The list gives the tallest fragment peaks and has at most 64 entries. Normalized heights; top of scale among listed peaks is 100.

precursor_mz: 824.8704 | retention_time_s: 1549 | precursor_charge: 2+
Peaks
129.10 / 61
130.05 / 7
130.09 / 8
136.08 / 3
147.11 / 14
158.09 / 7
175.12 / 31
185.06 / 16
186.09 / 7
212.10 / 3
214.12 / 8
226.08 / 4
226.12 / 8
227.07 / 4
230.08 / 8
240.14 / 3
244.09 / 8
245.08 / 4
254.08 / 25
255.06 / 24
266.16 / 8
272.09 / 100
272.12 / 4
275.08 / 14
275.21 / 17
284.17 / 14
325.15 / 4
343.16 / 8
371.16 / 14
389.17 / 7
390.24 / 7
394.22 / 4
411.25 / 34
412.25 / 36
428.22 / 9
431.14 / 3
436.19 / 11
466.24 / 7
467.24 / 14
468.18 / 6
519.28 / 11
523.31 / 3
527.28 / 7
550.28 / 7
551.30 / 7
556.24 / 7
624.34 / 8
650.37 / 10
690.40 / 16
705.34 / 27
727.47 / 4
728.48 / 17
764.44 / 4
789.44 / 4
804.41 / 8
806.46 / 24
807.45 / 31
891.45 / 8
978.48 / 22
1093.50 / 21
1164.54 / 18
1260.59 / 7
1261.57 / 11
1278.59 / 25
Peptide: [+42.0106]-DNVNADSSVGEEDKK (leaning, 75%)
Peaks accounted for: 147.11 (y1+), 275.21 (y2+), 390.24 (y3+), 519.28 (y4+), 705.34 (y6+), 804.41 (y7+), 891.45 (y8+), 978.48 (y9+), 1093.50 (y10+), 1164.54 (y11+), 1278.59 (y12+), 272.09 (b2+), 371.16 (b3+), 556.24 (b5+), 129.10 (y1-H2O+), 130.09 (y1-NH3+), 1260.59 (y12-H2O+), 1261.57 (y12-NH3+), 254.08 (b2-H2O+), 255.06 (b2-NH3+), 468.18 (b4-NH3+), 130.05 (a1+), 244.09 (a2+), 343.16 (a3+), 158.09 (int NA-CO), 186.09 (int NA), 214.12 (int NV), 227.07 (int ED-H2O), 245.08 (int ED), 389.17 (int DSSV), 431.14 (int GEED)

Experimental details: Source species: Treponema denticola ATCC 35405. Peptides were generated by digestion with trypsin. Instrument and fragmentation method: Q Exactive, HCD.